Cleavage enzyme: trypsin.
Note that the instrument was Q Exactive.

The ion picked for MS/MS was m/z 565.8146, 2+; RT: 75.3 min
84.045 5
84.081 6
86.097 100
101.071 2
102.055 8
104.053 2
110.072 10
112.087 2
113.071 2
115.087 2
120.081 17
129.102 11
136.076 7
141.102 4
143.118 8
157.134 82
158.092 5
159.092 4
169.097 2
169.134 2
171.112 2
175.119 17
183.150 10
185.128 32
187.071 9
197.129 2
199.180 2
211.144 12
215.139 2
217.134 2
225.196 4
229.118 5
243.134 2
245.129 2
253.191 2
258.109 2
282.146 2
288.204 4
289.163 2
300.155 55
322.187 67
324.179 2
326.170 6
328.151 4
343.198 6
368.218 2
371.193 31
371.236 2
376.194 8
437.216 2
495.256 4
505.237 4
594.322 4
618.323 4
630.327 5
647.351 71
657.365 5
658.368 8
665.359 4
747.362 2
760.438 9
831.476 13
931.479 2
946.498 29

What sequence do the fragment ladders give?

The 2+ precursor ion, m/z 565.8146, has neutral mass 1129.615 Da.

y series | from C-terminus | start H2O + H+ (19.018):
y1 175.119: +156.101 = R
y2 322.187: +147.068 = F
y3 437.216: +115.029 = D
y5 647.351: +210.135 = perhaps L/I + P (order unknown)
y6 760.438: +113.087 = L/I
y7 831.476: +71.038 = A
y8 946.498: +115.022 = D
Step from the last y ion to MH+: 184.12 = perhaps A + L/I (order unknown)

b ladder, starting at 1.007 for a proton, read from the N-terminus:
b2 185.128: +184.121 = perhaps A + L/I (order unknown)
b3 300.155: +115.027 = D
b4 371.193: +71.038 = A

The steps fix [gap 184.121]DAL[gap 210.135]DFR, where a mass stands for residues that they leave open. L = Leu or Ile.

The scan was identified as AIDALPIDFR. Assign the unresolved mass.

The gap of 184.121 is AI, calculated 184.121.
The gap of 210.135 is PI, calculated 210.137.
The whole peptide comes to 1129.613 Da, against 1129.615 measured.

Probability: 0.99
Labelled peaks: 86.097 -> imm(L/I), 112.087 -> imm(R-NH3), 120.081 -> imm(F), 157.134 -> a(2), 158.092 -> y(1)-NH3, 175.119 -> y(1), 183.150 -> internal LP-CO, 185.128 -> b(2), 187.071 -> internal DA, 211.144 -> internal LP, 229.118 -> internal ID, 282.146 -> b(3)-H2O, 300.155 -> b(3), 322.187 -> y(2), 324.179 -> y(5)++, 326.170 -> internal PID, 343.198 -> a(4), 371.193 -> b(4), 437.216 -> y(3), 630.327 -> y(5)-NH3, 647.351 -> y(5), 760.438 -> y(6), 831.476 -> y(7), 946.498 -> y(8)
Likely also present: GLPPSNVVALELESGGR, charge 3, m/z 565.64; its peaks: 171.112 -> b(2), 289.163 -> y(3), 376.194 -> y(4), 505.237 -> y(5), 618.323 -> y(6), 665.359 -> b(7), 747.362 -> y(7), 931.479 -> y(9)